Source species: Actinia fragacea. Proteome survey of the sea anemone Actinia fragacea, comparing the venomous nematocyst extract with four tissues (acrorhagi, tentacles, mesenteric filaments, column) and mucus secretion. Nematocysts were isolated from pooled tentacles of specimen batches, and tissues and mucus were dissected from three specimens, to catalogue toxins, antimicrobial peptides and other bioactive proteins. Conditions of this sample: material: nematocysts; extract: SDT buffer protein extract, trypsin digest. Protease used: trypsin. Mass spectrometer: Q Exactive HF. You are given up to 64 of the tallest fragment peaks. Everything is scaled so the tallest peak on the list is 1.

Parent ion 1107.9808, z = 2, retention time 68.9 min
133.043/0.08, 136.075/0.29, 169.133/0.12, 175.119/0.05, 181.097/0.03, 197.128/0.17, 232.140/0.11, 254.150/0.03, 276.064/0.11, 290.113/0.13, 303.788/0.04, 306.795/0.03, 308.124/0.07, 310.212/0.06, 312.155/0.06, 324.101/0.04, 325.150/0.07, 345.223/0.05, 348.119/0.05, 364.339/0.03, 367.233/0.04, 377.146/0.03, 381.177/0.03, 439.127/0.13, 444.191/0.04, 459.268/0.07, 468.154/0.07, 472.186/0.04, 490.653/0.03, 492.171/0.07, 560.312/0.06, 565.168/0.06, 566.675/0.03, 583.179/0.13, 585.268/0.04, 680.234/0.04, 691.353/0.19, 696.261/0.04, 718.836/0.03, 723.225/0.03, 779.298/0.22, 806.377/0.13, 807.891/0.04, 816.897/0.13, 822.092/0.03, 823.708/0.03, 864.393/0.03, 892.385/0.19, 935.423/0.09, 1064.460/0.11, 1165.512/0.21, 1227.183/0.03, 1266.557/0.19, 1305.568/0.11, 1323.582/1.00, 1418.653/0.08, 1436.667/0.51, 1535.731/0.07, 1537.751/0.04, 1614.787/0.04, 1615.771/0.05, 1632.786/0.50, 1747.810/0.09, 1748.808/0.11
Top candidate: GSYC[Carbamidomethyl]DPVLGTTEEDMTNLGR (confidence 99%)
Modifications: carbamidomethylation on C4 | Chemical formula: C90H143N25O36S2 | Calculated mass: 2213.9569 Da | Mass error: -4.4 ppm | Explained intensity: 90% | From protein: Polyamine oxidase 1-like (LOC116306661, A0A6P8J550) | Protein positions: 184-203 | Precursor neutral mass: 2213.947 Da
Labelled peaks: 133.04: imm C(cam), 136.08: imm Y, 169.13: int(PV-CO), 175.12: y1, 197.13: int(PV), 232.14: y2, 276.06: int(C[Carbamidomethyl]D), 290.11: b3-H2O, 308.12: b3, 310.21: int(PVL), 312.16: int(DPV), 324.10: int(YC[Carbamidomethyl]), 345.22: y3, 348.12: int(DMT), 367.23: int(PVLG), 439.13: int(YC[Carbamidomethyl]D), 459.27: y4, 468.15: b4, 472.19: int(C[Carbamidomethyl]DPV), 560.31: y5, 565.17: b5-H2O, 583.18: b5, 680.23: b6, 691.35: y6, 718.84: y13++, 779.30: b7, 806.38: y7, 807.89: y15-H2O++, 816.90: y15++, 864.39: a8, 892.39: b8, 935.42: y8, 1064.46: y9, 1165.51: y10, 1266.56: y11, 1305.57: y12-H2O, 1323.58: y12, 1418.65: y13-H2O, 1436.67: y13, 1535.73: y14, 1614.79: y15-H2O, 1615.77: y15-NH3, 1632.79: y15, 1747.81: y16, 1748.81: y16 M+1